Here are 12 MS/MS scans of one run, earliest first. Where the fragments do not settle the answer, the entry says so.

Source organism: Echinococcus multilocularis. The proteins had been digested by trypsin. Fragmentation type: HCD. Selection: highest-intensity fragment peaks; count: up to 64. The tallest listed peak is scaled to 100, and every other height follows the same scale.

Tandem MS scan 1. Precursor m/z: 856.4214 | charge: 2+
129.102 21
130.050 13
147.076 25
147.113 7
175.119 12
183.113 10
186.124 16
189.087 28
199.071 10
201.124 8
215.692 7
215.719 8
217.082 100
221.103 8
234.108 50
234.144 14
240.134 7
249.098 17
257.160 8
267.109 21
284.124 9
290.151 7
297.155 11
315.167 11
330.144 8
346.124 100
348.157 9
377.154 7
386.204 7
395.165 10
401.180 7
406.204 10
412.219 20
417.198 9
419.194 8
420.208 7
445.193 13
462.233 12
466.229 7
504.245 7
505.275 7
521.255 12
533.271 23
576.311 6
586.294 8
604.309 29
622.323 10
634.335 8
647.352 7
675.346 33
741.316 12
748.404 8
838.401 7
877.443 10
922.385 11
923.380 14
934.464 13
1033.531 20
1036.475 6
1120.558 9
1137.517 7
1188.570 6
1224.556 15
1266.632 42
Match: SEEVPADKPPAAEGVSQ with an M+1 precursor
Certainty: 0.55
Measured neutral mass: 1710.828 Da (M+1 peak)
Peaks accounted for:
130.05  y(1)-NH3
147.08  y(1)
189.09  a(2)
199.07  b(2)-H2O
217.08  b(2)
234.11  y(2)
240.13  PAA internal
284.12  PAD internal
315.17  y(3)-H2O
346.12  b(3)
412.22  PADK internal
417.20  a(4)
445.19  b(4)
466.23  PPAAE internal
838.40  b(8)-H2O
1266.63  y(13)

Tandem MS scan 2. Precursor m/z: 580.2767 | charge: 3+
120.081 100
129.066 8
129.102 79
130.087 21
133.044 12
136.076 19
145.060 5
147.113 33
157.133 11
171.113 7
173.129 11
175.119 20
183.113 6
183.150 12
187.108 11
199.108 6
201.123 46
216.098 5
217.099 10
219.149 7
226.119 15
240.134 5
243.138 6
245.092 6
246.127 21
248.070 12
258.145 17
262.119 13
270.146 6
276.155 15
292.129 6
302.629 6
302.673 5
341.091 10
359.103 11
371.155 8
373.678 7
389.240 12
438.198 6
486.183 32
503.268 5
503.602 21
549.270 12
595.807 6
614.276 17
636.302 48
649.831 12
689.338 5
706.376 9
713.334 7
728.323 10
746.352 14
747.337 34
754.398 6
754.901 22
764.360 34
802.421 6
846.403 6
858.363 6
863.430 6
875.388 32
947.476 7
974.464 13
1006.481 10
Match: FNKPTGDDVQSC(cam)LEK with an M+1 precursor
Certainty: 0.99
Formula: C73H116N20O27S; Backbone bonds with an ion: 8 of 14; Protein match: phenylalanine--tRNA ligase (EmuJ_001147900, A0A068YFX1); Protein positions: 125-139; Measured neutral mass: 1737.808 Da (M+1 peak); Stretches of unproven order: F1-N2, K3-D8
Peaks accounted for:
120.08  F immonium
129.10  y(1)-H2O
130.09  y(1)-NH3
133.04  C(cam) immonium
147.11  y(1)
171.11  PT-CO internal
199.11  PT internal
216.10  QS internal
245.09  b(2)-NH3
248.07  SC(cam) internal
258.15  y(2)-H2O
262.12  b(2)
276.16  y(2)
371.16  PTGD internal
373.68  y(6)-H2O++
389.24  y(3)
438.20  b(8)++
486.18  PTGDD internal
549.27  y(4)
636.30  y(5)
746.35  y(6)-H2O
747.34  y(6)-NH3
764.36  y(6)
846.40  y(7)-NH3
858.36  b(8)-NH3
863.43  y(7)
875.39  b(8)
974.46  b(9)

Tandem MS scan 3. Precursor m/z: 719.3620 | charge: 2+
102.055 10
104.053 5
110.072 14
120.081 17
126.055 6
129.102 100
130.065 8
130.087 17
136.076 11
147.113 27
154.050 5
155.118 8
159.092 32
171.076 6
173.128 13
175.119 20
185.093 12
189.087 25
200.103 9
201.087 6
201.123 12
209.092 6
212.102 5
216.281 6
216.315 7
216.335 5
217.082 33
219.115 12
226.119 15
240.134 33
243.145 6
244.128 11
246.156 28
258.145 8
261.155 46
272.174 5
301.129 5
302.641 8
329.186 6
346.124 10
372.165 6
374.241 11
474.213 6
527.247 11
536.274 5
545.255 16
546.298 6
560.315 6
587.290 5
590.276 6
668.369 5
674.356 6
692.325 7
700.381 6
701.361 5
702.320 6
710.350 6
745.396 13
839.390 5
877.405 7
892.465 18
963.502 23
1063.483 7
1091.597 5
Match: SEEKAFANWINK with an M+1 precursor
Certainty: 0.99
Formula: C65H97N17O20; Backbone bonds with an ion: 10 of 11; Protein match: Fimbrin (EmuJ_000786800, A0A068Y664); Protein positions: 109-120; Measured neutral mass: 1436.709 Da (M+1 peak); Stretches of unproven order: S1-E2
Peaks accounted for:
102.06  E immonium
120.08  F immonium
129.10  y(1)-H2O
130.09  y(1)-NH3
147.11  y(1)
159.09  W immonium
189.09  a(2)
217.08  b(2)
240.13  EK-H2O internal
243.15  y(2)-H2O
244.13  y(2)-NH3
258.15  EK internal
261.16  y(2)
301.13  NW internal
346.12  b(3)
372.17  ANW internal
374.24  y(3)
474.21  b(4)
527.25  b(5)-H2O
545.26  b(5)
546.30  y(9)++
560.32  y(4)
674.36  y(5)
692.33  b(6)
710.35  parent-NH3++
745.40  y(6)
877.41  b(8)
892.47  y(7)
963.50  y(8)
1063.48  b(9)
1091.60  y(9)

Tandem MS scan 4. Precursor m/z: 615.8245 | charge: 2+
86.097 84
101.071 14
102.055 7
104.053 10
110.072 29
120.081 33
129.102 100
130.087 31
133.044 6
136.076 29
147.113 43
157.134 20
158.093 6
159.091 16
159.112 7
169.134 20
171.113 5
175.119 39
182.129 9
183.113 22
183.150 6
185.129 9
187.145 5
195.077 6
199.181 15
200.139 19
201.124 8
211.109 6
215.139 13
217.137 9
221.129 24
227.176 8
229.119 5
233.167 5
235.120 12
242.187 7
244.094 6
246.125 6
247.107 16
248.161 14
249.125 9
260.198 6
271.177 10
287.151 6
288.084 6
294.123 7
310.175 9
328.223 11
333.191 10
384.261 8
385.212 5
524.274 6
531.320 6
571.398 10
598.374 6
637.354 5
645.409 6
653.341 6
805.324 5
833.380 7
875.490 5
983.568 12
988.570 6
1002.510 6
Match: QVDGDALEAAIK with an M+1 precursor
Certainty: 0.75
Measured neutral mass: 1229.634 Da (M+1 peak)
Peaks accounted for:
86.10  L/I immonium
101.07  a(1)
102.06  E immonium
129.10  y(1)-H2O
130.09  y(1)-NH3
147.11  y(1)
200.14  a(2)
211.11  b(2)-NH3
242.19  y(2)-H2O
244.09  GDA internal
260.20  y(2)
288.08  DGD internal
384.26  y(4)-H2O
531.32  y(5)
1002.51  y(10)

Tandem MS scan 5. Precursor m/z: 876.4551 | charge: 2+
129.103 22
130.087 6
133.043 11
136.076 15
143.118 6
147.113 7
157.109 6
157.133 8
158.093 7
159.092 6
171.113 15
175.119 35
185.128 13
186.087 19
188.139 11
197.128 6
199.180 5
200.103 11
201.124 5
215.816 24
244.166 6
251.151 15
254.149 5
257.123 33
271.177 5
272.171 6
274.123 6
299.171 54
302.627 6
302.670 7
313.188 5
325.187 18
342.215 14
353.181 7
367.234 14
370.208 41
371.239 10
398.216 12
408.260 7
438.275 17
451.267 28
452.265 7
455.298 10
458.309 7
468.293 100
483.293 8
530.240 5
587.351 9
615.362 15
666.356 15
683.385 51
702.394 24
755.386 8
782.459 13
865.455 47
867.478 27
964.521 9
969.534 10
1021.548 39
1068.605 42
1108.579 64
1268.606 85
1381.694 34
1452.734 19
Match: LGQALC(cam)SGVYSFPPVR with an M+1 precursor
Certainty: 0.99
Formula: C79H123N21O22S; Backbone bonds with an ion: 13 of 15; Protein match: Ubiquitin carboxyl-terminal hydrolase (EmuJ_000095700, A0A087VYJ9); Protein positions: 394-409; Measured neutral mass: 1750.896 Da (M+1 peak); Stretches of unproven order: L1-G2, P14-V15
Peaks accounted for:
133.04  C(cam) immonium
136.08  Y immonium
143.12  a(2)
157.11  y(1)-H2O
157.13  AL-CO internal
158.09  y(1)-NH3
171.11  b(2)
175.12  y(1)
185.13  AL internal
186.09  GQ internal
197.13  PV internal
200.10  QA internal
257.12  GQA internal
271.18  a(3)
274.12  LC(cam) internal
299.17  b(3)
313.19  QAL internal
342.22  a(4)
353.18  b(4)-NH3
370.21  b(4)
371.24  y(3)
451.27  y(4)-NH3
455.30  a(5)
468.29  y(4)
483.29  b(5)
615.36  y(5)
702.39  y(6)
865.46  y(7)
964.52  y(8)
1021.55  y(9)
1108.58  y(10)
1268.61  y(11)
1381.69  y(12)
1452.73  y(13)

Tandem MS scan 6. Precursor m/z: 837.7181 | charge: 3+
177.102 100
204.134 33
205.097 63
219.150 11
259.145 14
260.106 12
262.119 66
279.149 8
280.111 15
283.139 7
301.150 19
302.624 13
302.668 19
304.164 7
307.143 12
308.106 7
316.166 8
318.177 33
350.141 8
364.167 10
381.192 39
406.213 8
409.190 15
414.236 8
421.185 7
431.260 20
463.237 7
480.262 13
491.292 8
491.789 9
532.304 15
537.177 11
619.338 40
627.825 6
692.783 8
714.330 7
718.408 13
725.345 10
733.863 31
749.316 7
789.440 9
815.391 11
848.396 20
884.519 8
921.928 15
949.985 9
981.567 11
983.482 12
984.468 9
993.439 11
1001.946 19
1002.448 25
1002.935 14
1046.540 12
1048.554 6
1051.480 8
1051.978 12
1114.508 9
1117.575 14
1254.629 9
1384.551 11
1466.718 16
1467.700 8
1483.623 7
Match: GFGFVC(cam)FNDPDHAEQAVSTLNGK with an M+1 precursor
Certainty: 0.99
Formula: C110H160N30O36S; Backbone bonds with an ion: 17 of 22; Protein match: Polyadenylate-binding protein (EmuJ_000689000, A0A068YAR2); Protein positions: 234-256; Measured neutral mass: 2510.132 Da (M+1 peak); Stretches of unproven order: G1-F2, N8-D9, P10-D11, E14-Q15, G22-K23
Peaks accounted for:
177.10  a(2)
204.13  y(2)
205.10  b(2)
260.11  VC(cam) internal
262.12  b(3)
280.11  C(cam)F-CO internal
301.15  y(3)-NH3
304.16  GFV internal
308.11  C(cam)F internal
318.18  y(3)
381.19  a(4)
409.19  b(4)
414.24  y(4)-NH3
421.19  PDHA internal
431.26  y(4)
532.30  y(5)
537.18  C(cam)FND internal
619.34  y(6)
627.83  y(12)++
718.41  y(7)
725.35  y(14)-NH3++
733.86  y(14)++
789.44  y(8)
848.40  y(16)++
921.93  y(17)++
993.44  y(18)-NH3++
1001.95  y(18)++
1002.45  y(18)++ M+1
1046.54  y(10)
1051.48  y(19)++
1051.98  y(19)++ M+1
1117.58  y(11)
1254.63  y(12)
1466.72  y(14)

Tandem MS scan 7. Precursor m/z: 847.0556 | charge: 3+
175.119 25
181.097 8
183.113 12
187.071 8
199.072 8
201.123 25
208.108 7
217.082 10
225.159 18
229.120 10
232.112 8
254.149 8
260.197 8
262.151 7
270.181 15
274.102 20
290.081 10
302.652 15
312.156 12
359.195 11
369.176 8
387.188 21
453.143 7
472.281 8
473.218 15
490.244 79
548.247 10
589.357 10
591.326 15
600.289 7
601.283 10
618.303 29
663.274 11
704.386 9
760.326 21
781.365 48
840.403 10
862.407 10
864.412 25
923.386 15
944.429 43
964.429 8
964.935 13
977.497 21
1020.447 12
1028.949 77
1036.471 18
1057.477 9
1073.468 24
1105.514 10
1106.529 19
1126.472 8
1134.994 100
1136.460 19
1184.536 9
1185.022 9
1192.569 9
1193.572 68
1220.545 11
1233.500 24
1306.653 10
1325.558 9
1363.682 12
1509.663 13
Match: VAVPDERFDYLC(cam)EYYQPMSR with an M+1 precursor
Certainty: 0.99
Formula: C113H164N28O35S2; Backbone bonds with an ion: 14 of 19; Protein match: Obg-like ATPase 1 (A0A068Y7Q6); Protein positions: 82-101; Measured neutral mass: 2538.145 Da (M+1 peak); Stretches of unproven order: V1-A2, P4-D5, R7-D9, P17-M18
Peaks accounted for:
175.12  y(1)
262.15  y(2)
270.18  b(3)
290.08  C(cam)E internal
312.16  VPD internal
453.14  C(cam)EY internal
473.22  y(4)-NH3
490.24  y(4)
548.25  DERF internal
600.29  y(5)-H2O
601.28  y(5)-NH3
618.30  y(5)
760.33  PDERFD internal
781.37  y(6)
944.43  y(7)
964.43  y(14)++
964.94  y(14)++ M+1
1020.45  y(15)-NH3++
1028.95  y(15)++
1073.47  y(8)
1126.47  y(17)-NH3++
1134.99  y(17)++
1184.54  y(18)++
1192.57  b(10)
1193.57  b(10) M+1
1233.50  y(9)
1509.66  y(11)

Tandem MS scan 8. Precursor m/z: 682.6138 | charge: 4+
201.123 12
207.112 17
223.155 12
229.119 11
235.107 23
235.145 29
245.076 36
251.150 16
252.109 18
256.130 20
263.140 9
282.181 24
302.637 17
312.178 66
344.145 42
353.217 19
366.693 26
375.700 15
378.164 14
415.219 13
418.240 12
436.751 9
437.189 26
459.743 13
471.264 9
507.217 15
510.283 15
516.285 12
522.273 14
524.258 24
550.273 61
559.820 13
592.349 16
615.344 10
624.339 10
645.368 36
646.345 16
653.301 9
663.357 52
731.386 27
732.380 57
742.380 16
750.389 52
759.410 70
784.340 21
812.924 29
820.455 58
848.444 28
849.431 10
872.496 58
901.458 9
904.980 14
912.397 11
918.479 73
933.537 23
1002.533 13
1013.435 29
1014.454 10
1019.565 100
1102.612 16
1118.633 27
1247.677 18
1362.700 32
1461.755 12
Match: HNQGLLSPAIAYVDEVFLNGGIKDR with an M+1 precursor
Certainty: 0.99
Formula: C122H192N34O37; Backbone bonds with an ion: 17 of 24; Protein match: Leucine aminopeptidase protein (EmuJ_001133600, A0A068YN75); Protein positions: 52-76; Measured neutral mass: 2726.426 Da (M+1 peak); Stretches of unproven order: H1-N2, Q3-G4, P8-A9, G20-I22, K23-R25
Peaks accounted for:
201.12  LS internal
207.11  AY-CO internal
229.12  EV internal
235.11  AY internal
235.15  YV-CO internal
245.08  DE internal
252.11  b(2)
256.13  SPA internal
263.14  YV internal
282.18  PAI internal
344.15  VDE internal
353.22  PAIA internal
366.69  b(7)-H2O++
375.70  b(7)++
378.16  YVD internal
415.22  b(8)-H2O++
418.24  y(3)
436.75  y(8)++
437.19  b(4)
459.74  b(9)++
510.28  y(9)++
516.29  b(10)++
550.27  b(5)
559.82  y(10)++
624.34  y(11)++
645.37  y(6)
663.36  b(6)
731.39  y(13)++
732.38  b(7)-H2O
742.38  y(7)-NH3
750.39  b(7)
759.41  y(7)
812.92  y(14)++
848.44  y(15)++
872.50  y(8)
901.46  b(9)-NH3
904.98  y(16)++
918.48  b(9)
1002.53  y(9)-NH3
1019.57  y(9)
1118.63  y(10)
1247.68  y(11)
1362.70  y(12)

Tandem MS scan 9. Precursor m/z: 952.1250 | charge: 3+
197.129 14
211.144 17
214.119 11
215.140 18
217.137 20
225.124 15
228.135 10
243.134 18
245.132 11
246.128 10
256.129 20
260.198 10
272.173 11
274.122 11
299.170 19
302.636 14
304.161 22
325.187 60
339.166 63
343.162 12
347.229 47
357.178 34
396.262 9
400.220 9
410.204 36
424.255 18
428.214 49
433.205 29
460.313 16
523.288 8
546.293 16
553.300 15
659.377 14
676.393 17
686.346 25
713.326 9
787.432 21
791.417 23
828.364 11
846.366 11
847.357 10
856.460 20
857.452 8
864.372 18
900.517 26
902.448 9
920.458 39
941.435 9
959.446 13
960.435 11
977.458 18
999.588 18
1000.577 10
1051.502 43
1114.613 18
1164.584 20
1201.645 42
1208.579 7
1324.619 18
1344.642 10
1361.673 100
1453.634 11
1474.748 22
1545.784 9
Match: IMSTNSTEIPINVEC(cam)LMEDTDISLK with an M+1 precursor
Certainty: 0.98
Formula: C119H201N29O45S3; Backbone bonds with an ion: 14 of 24; Measured neutral mass: 2853.353 Da (M+1 peak); Stretches of unproven order: I1-M2, S3-T4, N5-E8, P10-V13, T20-D21, L24-K25
Peaks accounted for:
217.14  a(2)
245.13  b(2)
260.20  y(2)
325.19  PIN internal
343.16  NVE internal
347.23  y(3)
424.26  PINV internal
433.21  b(4)
460.31  y(4)
553.30  PINVE internal
676.39  y(6)
713.33  PINVEC(cam) internal
791.42  y(7)
846.37  b(8)-H2O
847.36  b(8)-NH3
864.37  b(8)
902.45  y(8)-H2O
920.46  y(8)
959.45  b(9)-H2O
960.44  b(9)-NH3
977.46  b(9)
1051.50  y(9)
1164.58  y(10)
1324.62  y(11)
1453.63  y(12)

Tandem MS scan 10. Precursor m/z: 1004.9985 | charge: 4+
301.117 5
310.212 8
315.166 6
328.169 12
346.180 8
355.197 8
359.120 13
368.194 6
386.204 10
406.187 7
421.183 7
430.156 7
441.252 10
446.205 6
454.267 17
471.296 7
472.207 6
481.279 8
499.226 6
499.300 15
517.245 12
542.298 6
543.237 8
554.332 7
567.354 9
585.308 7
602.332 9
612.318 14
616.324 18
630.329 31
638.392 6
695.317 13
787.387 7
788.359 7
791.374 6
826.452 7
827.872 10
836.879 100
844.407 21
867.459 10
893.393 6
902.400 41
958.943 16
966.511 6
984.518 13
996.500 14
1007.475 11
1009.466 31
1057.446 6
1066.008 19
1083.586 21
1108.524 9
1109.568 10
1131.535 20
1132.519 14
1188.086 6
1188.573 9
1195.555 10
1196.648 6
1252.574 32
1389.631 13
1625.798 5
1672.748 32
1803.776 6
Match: ALSGGLMPVSAVLANDEIM(ox)LTIMPGEHGSTYGGNPLAC(cam)R with an M+1 precursor
Certainty: 0.85
Formula: C171H279N47O56S4; Backbone bonds with an ion: 20 of 38; Protein match: Ornithine aminotransferase (EmuJ_001032200, U6I0U1); Protein positions: 265-303; Measured neutral mass: 4015.965 Da (M+1 peak); Stretches of unproven order: A1-G5, L6-M7, P8-V9, S10-A11, L13-M19, G25-E26, G33-N34, P35-L36, A37-R39
Peaks accounted for:
301.12  AND internal
315.17  LSGG internal
328.17  MPV internal
346.18  TIM internal
355.20  PVSA internal
359.12  NDE internal
368.19  b(5)-H2O
386.20  b(5)
406.19  y(3)
421.18  PGEH internal
430.16  ANDE internal
441.25  LMPV internal
454.27  PVSAV internal
472.21  NDEI internal
481.28  b(6)-H2O
567.35  PVSAVL internal
602.33  a(7)
612.32  b(7)-H2O
616.32  y(5)
630.33  b(7)
695.32  y(13)++
787.39  y(7)
788.36  y(15)++
826.45  b(9)
827.87  y(16)-H2O++
836.88  y(16)++
844.41  y(8)
893.39  y(17)-H2O++
902.40  y(17)++
958.94  y(18)++
966.51  b(11)-H2O
984.52  b(11)
1007.48  y(9)
1009.47  y(19)++
1066.01  y(20)++
1083.59  b(12)
1108.52  y(10)
1195.56  y(11)
1252.57  y(12)
1389.63  y(13)
1672.75  y(16)
1803.78  y(17)

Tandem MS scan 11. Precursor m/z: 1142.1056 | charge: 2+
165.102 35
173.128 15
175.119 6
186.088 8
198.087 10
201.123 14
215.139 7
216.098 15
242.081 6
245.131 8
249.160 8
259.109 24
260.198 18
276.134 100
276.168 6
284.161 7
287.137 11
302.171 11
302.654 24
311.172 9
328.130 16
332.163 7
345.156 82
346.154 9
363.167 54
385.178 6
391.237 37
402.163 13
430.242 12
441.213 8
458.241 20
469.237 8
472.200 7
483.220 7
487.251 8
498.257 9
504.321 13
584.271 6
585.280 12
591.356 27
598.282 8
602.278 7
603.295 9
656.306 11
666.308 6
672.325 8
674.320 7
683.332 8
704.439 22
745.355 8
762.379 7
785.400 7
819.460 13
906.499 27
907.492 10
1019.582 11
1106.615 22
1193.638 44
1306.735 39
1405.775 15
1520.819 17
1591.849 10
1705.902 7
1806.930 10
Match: FQSITNADVLSSLSDLSIMIK with an M+1 precursor
Certainty: 0.99
Formula: C100H168N24O34S; Backbone bonds with an ion: 18 of 20; Protein match: Endoplasmin (EmuJ_001043900, A0A068YD70); Protein positions: 103-123; Measured neutral mass: 2282.197 Da (M+1 peak); Stretches of unproven order: F1-Q2, I20-K21
Peaks accounted for:
173.13  SI-CO internal
186.09  NA internal
198.09  QS-H2O internal
201.12  SI internal
215.14  IT internal
216.10  QS internal
245.13  IM internal
259.11  b(2)-NH3
260.20  y(2)
276.13  b(2)
284.16  SIT-H2O internal
287.14  TNA internal
302.17  SIT internal
332.16  SIM internal
345.16  b(3)-H2O
363.17  b(3)
391.24  y(3)
402.16  TNAD internal
458.24  b(4)-H2O
504.32  y(4)
591.36  y(5)
674.32  b(6)-NH3
704.44  y(6)
745.36  b(7)-NH3
762.38  b(7)
819.46  y(7)
906.50  y(8)
1019.58  y(9)
1106.62  y(10)
1193.64  y(11)
1306.74  y(12)
1405.78  y(13)
1520.82  y(14)
1591.85  y(15)
1705.90  y(16)
1806.93  y(17)

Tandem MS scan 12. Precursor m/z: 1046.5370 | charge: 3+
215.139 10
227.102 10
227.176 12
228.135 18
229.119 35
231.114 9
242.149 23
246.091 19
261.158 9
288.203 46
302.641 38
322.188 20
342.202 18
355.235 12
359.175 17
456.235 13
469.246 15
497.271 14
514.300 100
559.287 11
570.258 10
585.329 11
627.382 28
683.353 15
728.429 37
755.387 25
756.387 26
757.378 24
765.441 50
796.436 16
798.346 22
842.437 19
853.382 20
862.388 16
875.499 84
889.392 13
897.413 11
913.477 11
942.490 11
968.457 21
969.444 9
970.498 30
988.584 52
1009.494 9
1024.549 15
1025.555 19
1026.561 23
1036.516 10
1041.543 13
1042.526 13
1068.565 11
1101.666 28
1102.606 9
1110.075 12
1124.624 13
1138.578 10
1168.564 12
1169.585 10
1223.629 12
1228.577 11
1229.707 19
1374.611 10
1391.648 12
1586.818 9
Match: LPVGMANLGNTC(cam)YMNSALQLLFTIPEIR with an M+1 precursor
Certainty: 0.85
Formula: C139H226N36O40S3; Backbone bonds with an ion: 13 of 27; Protein match: Ubiquitin carboxyl-terminal hydrolase (A0A068Y7V6); Protein positions: 108-135; Measured neutral mass: 3136.589 Da (M+1 peak); Stretches of unproven order: L1-N7, G9-T11, M14-L18, P25-E26, I27-R28
Peaks accounted for:
288.20  y(2)
355.24  LQL internal
359.18  VGMA internal
497.27  y(4)-NH3
514.30  y(4)
627.38  y(5)
683.35  b(7)
728.43  y(6)
796.44  b(8)
875.50  y(7)
988.58  y(8)
1068.57  b(11)
1101.67  y(9)
1228.58  b(12)
1229.71  y(10)
1374.61  b(13)-NH3
1391.65  b(13)